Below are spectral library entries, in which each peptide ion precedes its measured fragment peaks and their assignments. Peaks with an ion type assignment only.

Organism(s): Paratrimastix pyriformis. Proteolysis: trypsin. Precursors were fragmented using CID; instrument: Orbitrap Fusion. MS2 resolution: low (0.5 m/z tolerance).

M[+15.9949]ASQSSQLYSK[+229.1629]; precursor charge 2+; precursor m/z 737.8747
219.20|50 b2; 288.26|29 b3-H2O; 376.34|300 y1; 377.21|40 y1 13C; 416.24|60 b4-H2O
434.14|67 b4; 463.31|918 y2; 464.38|45 y2 13C; 521.24|114 b5; 590.25|59 b6-H2O
608.20|48 b6; 626.36|999 y3; 628.82|190 y9++; 718.17|118 b7-H2O; 728.96|687 precursor-H2O++
831.38|131 b8-H2O; 849.41|283 b8; 867.52|199 y5; 954.52|262 y6; 994.47|121 b9-H2O
1012.57|221 b9; 1041.68|376 y7; 1042.86|35 y7 13C; 1099.52|119 b10; 1152.62|27 y8-NH3
1169.71|126 y8; 1256.83|85 y9
Confidence: firm, 99%

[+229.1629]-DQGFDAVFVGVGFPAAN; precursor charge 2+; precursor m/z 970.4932
372.25|544 y4; 373.23|80 y4 13C; 519.25|90 y5; 576.21|489 y6; 732.28|546 y8
792.28|120 b5; 831.51|271 y9; 962.54|272 b7; 978.68|122 y10; 1208.76|999 b9
1209.68|138 b9 13C; 1265.81|215 b10; 1364.92|834 b11; 1422.01|113 b12; 1568.93|661 b13
1569.78|78 b13 13C
Confidence: firm, 99%

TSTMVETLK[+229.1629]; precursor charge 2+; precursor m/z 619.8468
272.14|50 b3-H2O; 290.23|29 b3; 376.30|999 y1; 377.14|112 y1 13C; 393.24|30 a4
403.26|50 b4-H2O; 421.15|53 b4; 489.34|370 y2; 492.28|39 a5; 502.27|138 b5-H2O
516.79|134 y7-H2O++; 520.27|246 b5; 525.82|150 y7++; 590.38|353 y3; 591.47|40 y3 13C
610.81|641 precursor-H2O++; 631.24|81 b6-H2O; 649.30|99 b6; 719.51|613 y4; 750.32|114 b7
751.31|30 b7 13C; 818.55|182 y5; 845.38|347 b8-H2O; 846.34|50 b8-H2O 13C; 863.41|313 b8
864.55|38 b8 13C; 949.50|40 y6
Confidence: firm, 99%

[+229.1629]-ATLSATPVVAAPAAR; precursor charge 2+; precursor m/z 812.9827
273.39|96 a1; 301.21|204 b1; 397.34|183 y4-NH3; 402.30|282 b2; 414.27|206 y4
485.46|206 y5; 487.44|60 a3; 497.22|71 b3-H2O; 515.33|288 b3; 556.35|163 y6
574.49|54 a4; 584.48|139 b4-H2O; 602.32|338 b4; 645.34|81 a5; 655.36|223 y7 or b5-H2O
673.36|401 b5; 746.45|75 a6; 756.62|79 b6-H2O; 774.44|963 b6; 803.96|700 precursor-H2O++
851.51|999 y9; 852.60|126 y9 13C; 942.59|50 a8; 952.63|456 y10; 970.60|179 b8
1023.77|349 y11; 1069.66|190 b9; 1110.80|853 y12; 1140.85|284 b10; 1142.01|79 b10 13C
1211.81|308 b11; 1223.80|352 y13; 1324.93|455 y14; 1450.94|94 b14
Confidence: firm, 99%